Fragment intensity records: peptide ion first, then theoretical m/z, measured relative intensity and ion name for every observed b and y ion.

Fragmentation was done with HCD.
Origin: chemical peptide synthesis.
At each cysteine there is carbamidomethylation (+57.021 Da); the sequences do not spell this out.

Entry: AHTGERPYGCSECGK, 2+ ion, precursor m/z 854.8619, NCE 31
  147.113 <55> (y(1))
  204.134 <274> (y(2))
  209.103 <1000> (b(2))
  310.151 <329> (b(3))
  364.165 <544> (y(3))
  493.208 <98> (y(4))
  580.240 <87> (y(5))
  652.316 <286> (b(6))
  750.814 <374> (y(13)^2)
  753.298 <84> (b(13)^2)
  797.292 <116> (y(7))
  819.343 <138> (y(14)^2)
  1057.408 <93> (y(9))
  1345.559 <321> (b(12))
  1399.573 <252> (y(12))
  1500.621 <298> (y(13))

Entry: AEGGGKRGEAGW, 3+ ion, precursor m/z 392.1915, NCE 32
  201.087 <626> (b(2))
  205.097 <1000> (y(1))
  258.108 <66> (b(3))
  262.119 <661> (y(2))
  328.677 <127> (b(7)^2)
  333.156 <38> (y(3))
  357.188 <241> (b(8)^2)
  402.212 <16> (y(7)^2)
  421.709 <55> (b(9)^2)
  430.722 <78> (y(8)^2)
  457.228 <19> (b(10)^2)
  459.233 <211> (y(9)^2)
  485.739 <32> (b(11)^2)
  487.744 <895> (y(10)^2)
  552.265 <214> (y(11)^2)
  656.347 <222> (b(7))
  675.321 <131> (y(6))
  713.369 <603> (b(8))
  803.416 <38> (y(7))
  842.411 <88> (b(9))
  860.437 <64> (y(8))
  917.459 <119> (y(9))
  974.480 <64> (y(10))

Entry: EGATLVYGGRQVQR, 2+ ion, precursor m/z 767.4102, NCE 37
  175.119 <1000> (y(1))
  187.071 <282> (b(2))
  258.108 <315> (b(3))
  303.178 <117> (y(2))
  359.156 <420> (b(4))
  400.728 <70> (y(7)^2)
  402.246 <97> (y(3))
  472.240 <278> (b(5))
  482.260 <202> (y(8)^2)
  530.305 <229> (y(4))
  531.794 <152> (y(9)^2)
  571.309 <91> (b(6))
  588.336 <161> (y(10)^2)
  616.325 <19> (b(12)^2)
  638.860 <132> (y(11)^2)
  674.378 <72> (y(12)^2)
  702.889 <680> (y(13)^2)
  734.372 <14> (b(7))
  743.427 <19> (y(6))
  800.449 <164> (y(7))
  963.512 <286> (y(8))
  1004.516 <87> (b(10))
  1062.580 <151> (y(9))
  1132.575 <52> (b(11))
  1175.664 <52> (y(10))
  1231.643 <90> (b(12))
  1359.702 <210> (b(13))

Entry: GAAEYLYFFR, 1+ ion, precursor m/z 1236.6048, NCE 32
  129.066 <28> (b(2))
  175.119 <730> (y(1))
  200.103 <167> (b(3))
  322.187 <206> (y(2))
  329.146 <497> (b(4))
  469.256 <169> (y(3))
  492.209 <562> (b(5))
  605.293 <591> (b(6))
  632.319 <253> (y(4))
  745.403 <154> (y(5))
  768.356 <302> (b(7))
  908.466 <1000> (y(6))
  915.425 <142> (b(8))
  1037.509 <59> (y(7))
  1062.493 <45> (b(9))
  1108.546 <47> (y(8))
  1179.583 <36> (y(9))

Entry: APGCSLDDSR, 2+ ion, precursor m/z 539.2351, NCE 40
  169.097 <493> (b(2))
  175.119 <720> (y(1))
  226.119 <595> (b(3))
  262.151 <1000> (y(2))
  377.178 <274> (y(3))
  492.205 <138> (y(4))
  503.717 <655> (y(9)^2)
  605.289 <222> (y(5))
  692.321 <396> (y(6))
  852.352 <248> (y(7))
  909.373 <904> (y(8))

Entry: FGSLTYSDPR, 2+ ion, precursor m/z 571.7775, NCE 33
  175.119 <40> (y(1))
  205.097 <99> (b(2))
  272.172 <1000> (y(2))
  292.129 <130> (b(3))
  369.674 <2> (y(6)^2)
  387.199 <21> (y(3))
  405.213 <8> (b(4))
  426.217 <2> (y(7)^2)
  474.231 <27> (y(4))
  506.261 <10> (b(5))
  637.294 <93> (y(5))
  669.324 <2> (b(6))
  738.342 <180> (y(6))
  851.426 <42> (y(7))
  871.383 <5> (b(8))
  938.458 <38> (y(8))
  995.479 <49> (y(9))

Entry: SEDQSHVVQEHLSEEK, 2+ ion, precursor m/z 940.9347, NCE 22
  405.198 <205> (y(3))
  492.230 <194> (y(4))
  684.258 <217> (b(6))
  742.373 <235> (y(6))
  775.384 <1000> (y(13)^2)
  783.327 <735> (b(7))
  832.897 <711> (y(14)^2)
  867.882 <778> (b(15)^2)
  882.395 <321> (b(8))
  999.474 <247> (y(8))
  1010.454 <197> (b(9))
  1098.543 <832> (y(9))
  1197.611 <215> (y(10))

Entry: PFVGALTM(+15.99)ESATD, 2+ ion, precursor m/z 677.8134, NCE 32
  134.045 <235> (y(1))
  235.092 <1000> (y(2))
  245.128 <632> (b(2))
  344.197 <304> (b(3))
  401.218 <156> (b(4))
  472.255 <511> (b(5))
  585.340 <483> (b(6))
  686.387 <199> (b(7))
  833.423 <163> (b(8))
  962.465 <102> (b(9))
  1049.497 <115> (b(10))

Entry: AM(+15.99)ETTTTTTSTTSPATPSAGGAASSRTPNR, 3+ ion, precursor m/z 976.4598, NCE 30
  175.119 <25> (y(1))
  219.080 <419> (b(2))
  348.122 <245> (b(3))
  444.736 <56> (y(8)^2)
  449.170 <266> (b(4))
  508.765 <21> (y(10)^2)
  537.276 <97> (y(11)^2)
  550.218 <92> (b(5))
  572.794 <27> (y(12)^2)
  651.265 <84> (b(6))
  664.837 <806> (y(14)^2)
  715.361 <98> (y(15)^2)
  750.879 <40> (y(16)^2)
  752.313 <51> (b(7))
  799.406 <662> (y(17)^2)
  842.922 <395> (y(18)^2)
  853.361 <28> (b(8))
  893.446 <419> (y(19)^2)
  943.969 <515> (y(20)^2)
  954.408 <33> (b(9))
  987.485 <897> (y(21)^2)
  1038.009 <997> (y(22)^2)
  1088.533 <1000> (y(23)^2)
  1139.057 <948> (y(24)^2)
  1189.581 <846> (y(25)^2)
  1231.614 <73> (y(13))
  1240.105 <635> (y(26)^2)
  1290.628 <442> (y(27)^2)
  1355.150 <472> (y(28)^2)